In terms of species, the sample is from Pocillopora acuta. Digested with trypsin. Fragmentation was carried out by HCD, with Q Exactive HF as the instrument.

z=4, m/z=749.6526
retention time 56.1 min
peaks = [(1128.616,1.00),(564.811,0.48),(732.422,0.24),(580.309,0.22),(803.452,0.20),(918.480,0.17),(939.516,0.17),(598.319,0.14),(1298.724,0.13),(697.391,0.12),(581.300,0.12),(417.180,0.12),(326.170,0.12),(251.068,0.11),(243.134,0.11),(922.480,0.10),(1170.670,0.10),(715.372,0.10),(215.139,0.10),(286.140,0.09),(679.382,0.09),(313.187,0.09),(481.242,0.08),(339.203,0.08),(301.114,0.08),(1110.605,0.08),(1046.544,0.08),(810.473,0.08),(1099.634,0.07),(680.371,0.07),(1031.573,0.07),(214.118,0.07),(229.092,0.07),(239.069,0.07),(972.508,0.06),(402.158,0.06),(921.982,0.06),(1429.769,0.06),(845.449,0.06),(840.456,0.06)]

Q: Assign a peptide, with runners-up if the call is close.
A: EGVVNVVLELTGQDIMGIPLDAPLTHHK 99%

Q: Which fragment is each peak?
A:
m/z 732.422: y6
m/z 803.452: y7
m/z 918.480: y8
m/z 1031.573: y9
m/z 1128.616: y10
m/z 564.811: y10^2
m/z 1298.724: y12
m/z 1429.769: y13
m/z 921.982: y17^2
m/z 972.508: y18^2
m/z 286.140: b3
m/z 598.319: b6
m/z 697.391: b7
m/z 810.473: b8
m/z 939.516: b9
m/z 1110.605: y10-H2O
m/z 481.242: b5-H2O
m/z 580.309: b6-H2O
m/z 581.300: b6-NH3
m/z 679.382: b7-H2O
m/z 680.371: b7-NH3
m/z 922.480: b9-NH3
m/z 214.118: VN internal
m/z 215.139: LT internal
m/z 243.134: LE internal
m/z 301.114: GQD internal
m/z 313.187: VVN internal
m/z 326.170: PLD internal
m/z 417.180: DIMG internal

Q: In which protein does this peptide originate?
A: leucine--tRNA ligase (PMEA_00033677, A0AAU9W3B4, Pocillopora meandrina), residues 275 to 302.